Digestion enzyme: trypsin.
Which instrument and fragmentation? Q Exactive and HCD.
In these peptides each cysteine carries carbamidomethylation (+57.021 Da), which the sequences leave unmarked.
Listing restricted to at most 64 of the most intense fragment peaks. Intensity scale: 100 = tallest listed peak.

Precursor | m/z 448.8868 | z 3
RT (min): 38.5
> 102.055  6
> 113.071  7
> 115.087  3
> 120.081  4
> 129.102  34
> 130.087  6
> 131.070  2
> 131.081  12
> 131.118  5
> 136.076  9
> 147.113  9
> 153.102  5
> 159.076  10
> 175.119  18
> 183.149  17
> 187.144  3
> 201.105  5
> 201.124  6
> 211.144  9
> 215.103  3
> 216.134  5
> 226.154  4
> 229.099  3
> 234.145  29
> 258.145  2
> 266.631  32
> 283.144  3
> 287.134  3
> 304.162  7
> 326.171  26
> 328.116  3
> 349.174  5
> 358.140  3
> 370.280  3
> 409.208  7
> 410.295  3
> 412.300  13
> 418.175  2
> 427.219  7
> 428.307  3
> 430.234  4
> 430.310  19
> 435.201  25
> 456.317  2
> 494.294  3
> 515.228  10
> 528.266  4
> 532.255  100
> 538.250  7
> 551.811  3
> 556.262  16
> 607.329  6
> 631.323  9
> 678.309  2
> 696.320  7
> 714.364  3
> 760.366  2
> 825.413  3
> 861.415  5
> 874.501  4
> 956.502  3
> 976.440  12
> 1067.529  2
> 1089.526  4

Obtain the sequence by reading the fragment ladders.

A precursor at m/z 448.8868 with charge 3+ means a neutral mass of 1343.639 Da.

y-ion series, C-terminus onward, starting at 19.018 (water plus a proton):
y1 175.119: +156.101 = R
y2 304.162: +129.043 = E
y3 435.201: +131.039 = M
y4 532.255: +97.054 = P
y5 631.323: +99.068 = V
y6 760.366: +129.043 = E
y7 861.415: +101.049 = T
y8 976.440: +115.025 = D
y9 1089.526: +113.086 = L/I
Spacing between the final y ion and MH+: 255.12 = a stretch of undetermined residues

These steps get as far as <gap 255.12>LDTEVPMER, leaving the gaps open. L = Leu or Ile.

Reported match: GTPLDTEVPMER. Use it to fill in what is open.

Gap 255.12 -> GTP (255.122)
Calculated mass 1343.639 Da; observed 1343.639 Da.

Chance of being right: 99%
Fragment matches: 102.055 imm(E), 131.081 a2, 159.076 b2, 175.119 y1, 183.149 internal PL-CO, 201.105 internal PM-CO, 211.144 internal PL, 229.099 internal PM, 266.631 y4 2+, 287.134 y2-NH3, 304.162 y2, 326.171 internal PLD, 358.140 internal PME, 418.175 y3-NH3, 427.219 internal TPLD, 435.201 y3, 515.228 y4-NH3, 532.255 y4, 556.262 internal PLDTE, 631.323 y5, 696.320 b7-H2O, 760.366 y6, 861.415 y7, 976.440 y8, 1089.526 y9